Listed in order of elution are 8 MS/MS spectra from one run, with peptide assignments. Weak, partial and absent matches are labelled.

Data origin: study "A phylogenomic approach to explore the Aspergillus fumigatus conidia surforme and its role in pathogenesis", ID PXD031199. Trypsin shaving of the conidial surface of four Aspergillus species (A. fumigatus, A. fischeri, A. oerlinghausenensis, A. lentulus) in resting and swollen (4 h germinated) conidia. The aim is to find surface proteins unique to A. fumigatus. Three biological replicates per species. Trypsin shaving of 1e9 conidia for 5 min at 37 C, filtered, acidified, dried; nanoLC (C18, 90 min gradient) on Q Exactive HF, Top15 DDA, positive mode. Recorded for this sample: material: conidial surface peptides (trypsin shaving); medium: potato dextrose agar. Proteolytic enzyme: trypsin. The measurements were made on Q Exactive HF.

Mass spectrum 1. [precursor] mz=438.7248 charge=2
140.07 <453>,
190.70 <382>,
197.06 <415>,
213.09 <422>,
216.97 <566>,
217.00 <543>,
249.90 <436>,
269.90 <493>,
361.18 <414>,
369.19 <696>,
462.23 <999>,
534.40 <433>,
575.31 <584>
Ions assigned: 213.09 b2-H2O | 361.18 y3 | 462.23 y4 | 575.31 y5
What it could be:
1. ETALTGER - 90%

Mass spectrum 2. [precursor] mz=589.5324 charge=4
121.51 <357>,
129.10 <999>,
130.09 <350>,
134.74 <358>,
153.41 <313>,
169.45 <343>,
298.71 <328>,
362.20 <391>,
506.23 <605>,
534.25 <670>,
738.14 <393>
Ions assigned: 129.10 y1-H2O | 130.09 y1-NH3 | 362.20 y3 | 506.23 b4 | 534.25 y5
What it could be:
1. M[Oxidation]KETVTDATDRLTGSAQGDSQK - 60%
2. none of these - 40%

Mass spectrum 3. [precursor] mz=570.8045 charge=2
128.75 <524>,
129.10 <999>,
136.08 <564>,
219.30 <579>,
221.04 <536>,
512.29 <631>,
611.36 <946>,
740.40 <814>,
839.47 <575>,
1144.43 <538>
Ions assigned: 512.29 y4 | 611.36 y5 | 740.40 y6 | 839.47 y7
What it could be:
1. EATVEVSLHR - 90%

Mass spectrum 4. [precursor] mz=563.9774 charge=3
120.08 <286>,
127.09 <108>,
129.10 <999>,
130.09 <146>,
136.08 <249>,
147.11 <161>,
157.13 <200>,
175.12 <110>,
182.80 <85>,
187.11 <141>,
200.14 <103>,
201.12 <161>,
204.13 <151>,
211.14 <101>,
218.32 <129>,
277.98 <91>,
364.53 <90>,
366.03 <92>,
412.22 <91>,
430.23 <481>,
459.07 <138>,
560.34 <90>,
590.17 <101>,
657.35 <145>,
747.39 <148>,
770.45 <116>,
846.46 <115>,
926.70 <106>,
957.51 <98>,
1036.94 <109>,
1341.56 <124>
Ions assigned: 129.10 y1-H2O | 130.09 y1-NH3 | 136.08 Y immonium | 147.11 y1 | 187.11 y2-NH3 | 200.14 b2 | 204.13 y2 | 412.22 y4-H2O | 430.23 y4 | 657.35 b7 | 770.45 b8
What it could be:
1. KAISDAALQYAKPEGK - 90%

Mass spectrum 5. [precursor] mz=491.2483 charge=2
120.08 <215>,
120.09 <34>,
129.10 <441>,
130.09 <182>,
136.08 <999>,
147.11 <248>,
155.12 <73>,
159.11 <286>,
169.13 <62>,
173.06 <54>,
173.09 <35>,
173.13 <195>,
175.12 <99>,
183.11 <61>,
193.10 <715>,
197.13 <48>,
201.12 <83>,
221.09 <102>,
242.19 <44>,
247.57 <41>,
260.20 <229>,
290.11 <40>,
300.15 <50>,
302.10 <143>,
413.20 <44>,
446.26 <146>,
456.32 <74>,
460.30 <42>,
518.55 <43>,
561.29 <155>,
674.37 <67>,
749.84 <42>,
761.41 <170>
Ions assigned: 129.10 y1-H2O | 130.09 y1-NH3 | 136.08 Y immonium | 147.11 y1 | 173.06 int DG | 173.13 int SL-CO | 183.11 int SL-H2O | 193.10 a2 | 201.12 int SL | 221.09 b2 | 242.19 y2-H2O | 260.20 y2 | 290.11 b3-H2O | 300.15 int GEL | 302.10 int DGE | 446.26 y4 | 561.29 y5 | 674.37 y6 | 761.41 y7
What it could be:
1. GYSLDGELK - 98%

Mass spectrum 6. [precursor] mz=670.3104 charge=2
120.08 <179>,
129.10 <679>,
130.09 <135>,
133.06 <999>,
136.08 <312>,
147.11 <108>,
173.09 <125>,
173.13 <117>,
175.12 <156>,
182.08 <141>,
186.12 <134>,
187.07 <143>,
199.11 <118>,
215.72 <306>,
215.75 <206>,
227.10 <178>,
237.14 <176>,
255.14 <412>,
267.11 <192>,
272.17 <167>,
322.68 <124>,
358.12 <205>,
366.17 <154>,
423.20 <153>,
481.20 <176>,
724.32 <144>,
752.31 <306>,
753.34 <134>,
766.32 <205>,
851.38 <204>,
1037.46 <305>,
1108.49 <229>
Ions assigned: none made
What it could be: none found

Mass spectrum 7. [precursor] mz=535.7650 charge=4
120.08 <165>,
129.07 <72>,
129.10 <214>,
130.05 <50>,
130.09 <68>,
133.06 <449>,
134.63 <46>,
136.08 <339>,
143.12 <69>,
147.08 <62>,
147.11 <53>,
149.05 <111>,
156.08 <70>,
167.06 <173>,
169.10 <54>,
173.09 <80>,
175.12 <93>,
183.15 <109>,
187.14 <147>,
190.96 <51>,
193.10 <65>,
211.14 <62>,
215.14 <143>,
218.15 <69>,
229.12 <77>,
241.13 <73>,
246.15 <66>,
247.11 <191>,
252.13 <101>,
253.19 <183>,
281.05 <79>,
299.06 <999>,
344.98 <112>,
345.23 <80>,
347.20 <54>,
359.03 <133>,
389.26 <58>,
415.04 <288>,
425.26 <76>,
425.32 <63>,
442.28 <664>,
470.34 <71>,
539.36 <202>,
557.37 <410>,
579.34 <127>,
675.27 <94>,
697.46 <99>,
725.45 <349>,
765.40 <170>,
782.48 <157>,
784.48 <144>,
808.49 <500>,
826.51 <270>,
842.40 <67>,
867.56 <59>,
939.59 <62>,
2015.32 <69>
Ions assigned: 136.08 Y immonium | 175.12 y1 | 345.23 y3 | 442.28 y4 | 579.34 y5 | 675.27 b5-NH3 | 765.40 y7
What it could be:
1. QYEDRIAEQEIGEHPLGR - 90%

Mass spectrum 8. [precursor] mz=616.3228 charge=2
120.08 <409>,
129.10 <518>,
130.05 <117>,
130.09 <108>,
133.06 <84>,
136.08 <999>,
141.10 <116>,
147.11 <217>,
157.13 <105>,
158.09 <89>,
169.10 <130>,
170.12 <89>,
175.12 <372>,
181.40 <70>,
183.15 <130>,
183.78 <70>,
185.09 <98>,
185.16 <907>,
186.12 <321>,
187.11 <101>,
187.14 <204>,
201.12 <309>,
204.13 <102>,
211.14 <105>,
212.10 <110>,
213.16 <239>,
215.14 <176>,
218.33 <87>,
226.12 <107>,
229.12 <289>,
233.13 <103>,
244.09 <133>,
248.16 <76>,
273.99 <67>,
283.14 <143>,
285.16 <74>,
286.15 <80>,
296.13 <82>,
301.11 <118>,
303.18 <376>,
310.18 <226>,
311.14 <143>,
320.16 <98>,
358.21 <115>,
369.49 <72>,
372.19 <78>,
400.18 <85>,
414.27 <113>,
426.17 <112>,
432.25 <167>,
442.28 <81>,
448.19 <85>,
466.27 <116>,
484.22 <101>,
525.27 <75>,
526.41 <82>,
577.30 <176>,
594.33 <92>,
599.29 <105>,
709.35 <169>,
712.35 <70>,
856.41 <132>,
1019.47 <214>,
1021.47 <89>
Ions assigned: 120.08 F immonium | 129.10 y1-H2O | 130.09 y1-NH3 | 136.08 Y immonium | 147.11 y1 | 185.16 a2 | 213.16 b2 | 285.16 int QGV | 301.11 int DQG | 310.18 y2 | 320.16 int GVY | 358.21 b3-H2O | 400.18 int DQGV | 426.17 int YFD | 466.27 y4 | 577.30 y5-NH3 | 594.33 y5 | 709.35 y6 | 856.41 y7 | 1019.47 y8
What it could be:
1. IVYFDQGVYK - 98%